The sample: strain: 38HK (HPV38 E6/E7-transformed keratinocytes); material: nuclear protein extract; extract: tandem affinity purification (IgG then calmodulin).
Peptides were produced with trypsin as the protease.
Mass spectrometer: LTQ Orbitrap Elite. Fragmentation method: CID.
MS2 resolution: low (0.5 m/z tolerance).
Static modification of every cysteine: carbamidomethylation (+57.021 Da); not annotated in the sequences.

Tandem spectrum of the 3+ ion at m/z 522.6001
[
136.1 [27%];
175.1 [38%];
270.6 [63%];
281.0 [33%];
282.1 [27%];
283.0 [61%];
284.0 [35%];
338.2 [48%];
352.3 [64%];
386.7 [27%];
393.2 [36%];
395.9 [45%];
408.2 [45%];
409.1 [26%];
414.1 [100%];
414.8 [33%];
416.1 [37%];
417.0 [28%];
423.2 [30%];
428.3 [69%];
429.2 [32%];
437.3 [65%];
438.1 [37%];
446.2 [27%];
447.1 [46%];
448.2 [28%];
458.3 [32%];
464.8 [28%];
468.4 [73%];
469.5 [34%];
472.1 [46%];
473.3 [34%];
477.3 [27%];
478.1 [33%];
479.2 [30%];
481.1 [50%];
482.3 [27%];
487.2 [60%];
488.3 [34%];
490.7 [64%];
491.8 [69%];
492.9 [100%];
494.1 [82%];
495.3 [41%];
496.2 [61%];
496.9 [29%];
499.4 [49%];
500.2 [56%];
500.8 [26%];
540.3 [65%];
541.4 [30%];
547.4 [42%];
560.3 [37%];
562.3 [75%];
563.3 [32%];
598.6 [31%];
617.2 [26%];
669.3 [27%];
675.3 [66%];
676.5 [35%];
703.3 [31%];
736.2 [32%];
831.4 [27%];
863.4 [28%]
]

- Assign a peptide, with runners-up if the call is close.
  RHVFYSTIDWNK
Match probability: 99%

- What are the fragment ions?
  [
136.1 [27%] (Y immonium);
175.1 [38%] (?);
270.6 [63%] (?);
281.0 [33%] (?);
282.1 [27%] (?);
283.0 [61%] (?);
284.0 [35%] (?);
338.2 [48%] (?);
352.3 [64%] (b5++);
386.7 [27%] (b6-H2O++);
393.2 [36%] (b3);
395.9 [45%] (b6++);
408.2 [45%] (?);
409.1 [26%] (?);
414.1 [100%] (?);
414.8 [33%] (?);
416.1 [37%] (?);
417.0 [28%] (?);
423.2 [30%] (y7-H2O++);
428.3 [69%] (?);
429.2 [32%] (?);
437.3 [65%] (?);
438.1 [37%] (?);
446.2 [27%] (b7++);
447.1 [46%] (y3);
448.2 [28%] (?);
458.3 [32%] (?);
464.8 [28%] (?);
468.4 [73%] (?);
469.5 [34%] (?);
472.1 [46%] (?);
473.3 [34%] (?);
477.3 [27%] (?);
478.1 [33%] (?);
479.2 [30%] (?);
481.1 [50%] (?);
482.3 [27%] (?);
487.2 [60%] (?);
488.3 [34%] (?);
490.7 [64%] (?);
491.8 [69%] (?);
492.9 [100%] (?);
494.1 [82%] (?);
495.3 [41%] (?);
496.2 [61%] (?);
496.9 [29%] (?);
499.4 [49%] (?);
500.2 [56%] (?);
500.8 [26%] (?);
540.3 [65%] (b4);
541.4 [30%] (b4 isotope);
547.4 [42%] (?);
560.3 [37%] (b9++);
562.3 [75%] (y4);
563.3 [32%] (y4 isotope);
598.6 [31%] (?);
617.2 [26%] (?);
669.3 [27%] (?);
675.3 [66%] (y5);
676.5 [35%] (y5 isotope);
703.3 [31%] (b5);
736.2 [32%] (?);
831.4 [27%] (?);
863.4 [28%] (y7)
]

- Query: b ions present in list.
  b3, b4, b5, b6, b7 and b9.